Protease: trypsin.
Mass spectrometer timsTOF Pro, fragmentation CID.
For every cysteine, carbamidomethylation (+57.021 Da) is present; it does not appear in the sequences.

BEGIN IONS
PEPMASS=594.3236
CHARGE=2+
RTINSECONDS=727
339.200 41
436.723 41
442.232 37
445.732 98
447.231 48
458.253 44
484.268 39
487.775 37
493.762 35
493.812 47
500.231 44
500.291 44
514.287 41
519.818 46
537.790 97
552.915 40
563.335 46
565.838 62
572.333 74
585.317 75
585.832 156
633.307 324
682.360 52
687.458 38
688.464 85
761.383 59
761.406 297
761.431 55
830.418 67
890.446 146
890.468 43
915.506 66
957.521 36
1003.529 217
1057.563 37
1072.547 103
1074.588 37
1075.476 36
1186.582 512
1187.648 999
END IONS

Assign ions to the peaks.
447.231 is y4 | 633.307 is y6 +GE | 761.383 is y7 +K | 890.446 is y8 +E | 445.732 is y8^2+ | 1003.529 is y9 +I | 1074.588 is y10 +A | 537.790 is y10^2+ | 436.723 is y8-H2O^2+ | 493.762 is y9-NH3^2+ | 585.317 is precursor-H2O^2+ | 1187.648 is precursor

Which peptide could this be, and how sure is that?
- LAIEKGESQGR - 99%

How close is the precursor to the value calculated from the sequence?
Against the calculated m/z of 594.3226, the error is +1.7 ppm.

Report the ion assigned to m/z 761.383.
m/z 761.383 = y7; the last 7 residues (KGESQGR), charge 1+.